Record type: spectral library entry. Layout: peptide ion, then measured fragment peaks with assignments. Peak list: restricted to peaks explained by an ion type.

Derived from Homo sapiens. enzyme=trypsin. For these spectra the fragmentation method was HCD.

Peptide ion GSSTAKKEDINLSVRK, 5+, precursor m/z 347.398
> 489.32:1000 (y4+)
> 129.10:406 (y1-H2O+)
> 501.30:324 (y13+++)
> 402.29:322 (y3+)
> 467.61:295 (y12+++)
> 602.40:245 (y5+)
> 530.31:190 (y14+++)
> 716.44:189 (y6+)
> 117.07:173 (a2+)
> 245.16:170 (y4++)
> 303.21:160 (y2+)
> 301.70:144 (y5++)
> 601.35:139 (y10++)
> 665.40:138 (y11++)
> 358.73:117 (y6++)
Probability correct: 0.99

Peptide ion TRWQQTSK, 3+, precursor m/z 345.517
> 241.13:1000 (b2-NH3+)
> 258.16:907 (b2+)
> 335.19:838 (y3+)
> 159.09:742 (y3-H2O++)
> 446.22:520 (y4-NH3+)
> 234.14:475 (y2+)
> 147.11:474 (y1+)
> 129.10:466 (y1-H2O+)
> 574.29:401 (y5-NH3+)
> 444.24:297 (b3+)
> 572.30:291 (b4+)
> 130.09:159 (y1-NH3+)
> 216.13:122 (y2-H2O+)
> 463.25:117 (y4+)
> 343.19:110 (int. RW)
> 240.15:77 (b2-H2O+)
> 426.22:77 (b3-H2O+)
Probability correct: 0.99

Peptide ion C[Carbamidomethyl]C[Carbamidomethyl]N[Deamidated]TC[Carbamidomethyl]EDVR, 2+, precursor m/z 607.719
> 894.36:1000 (y7+)
> 274.19:923 (y2+)
> 779.35:355 (y6+)
> 175.12:329 (y1+)
> 133.04:320 (a1+)
> 678.29:195 (y5+)
> 598.72:181 (p-H2O++)
> 321.07:174 (b2+)
> 1054.39:150 (y8+)
> 102.06:95 (immonium E)
> 527.70:73 (y8++)
Probability correct: 0.99

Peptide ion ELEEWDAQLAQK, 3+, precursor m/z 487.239
> 459.29:1000 (y4+)
> 346.21:759 (y3+)
> 570.32:517 (y5-NH3+)
> 658.39:467 (y6+)
> 587.35:448 (y5+)
> 225.12:431 (b2-H2O+)
> 159.09:411 (immonium W)
> 259.09:402 (int. EE)
> 258.14:307 (y2-NH3+)
> 147.11:301 (y1+)
> 773.41:291 (y7+)
> 241.08:291 (int. EE-H2O)
> 215.14:288 (a2+)
> 200.10:285 (int. AQ)
> 354.16:278 (b3-H2O+)
> 483.21:256 (b4-H2O+)
> 275.17:236 (y2+)
> 802.32:208 (b6+)
> 129.10:199 (y1-H2O+)
> 257.16:193 (y2-H2O+)
> 313.19:187 (int. AQL)
> 501.22:168 (b4+)
> 372.17:154 (b3+)
> 243.13:147 (b2+)
> 130.09:129 (y1-NH3+)
> 302.11:128 (int. WD)
Probability correct: 0.99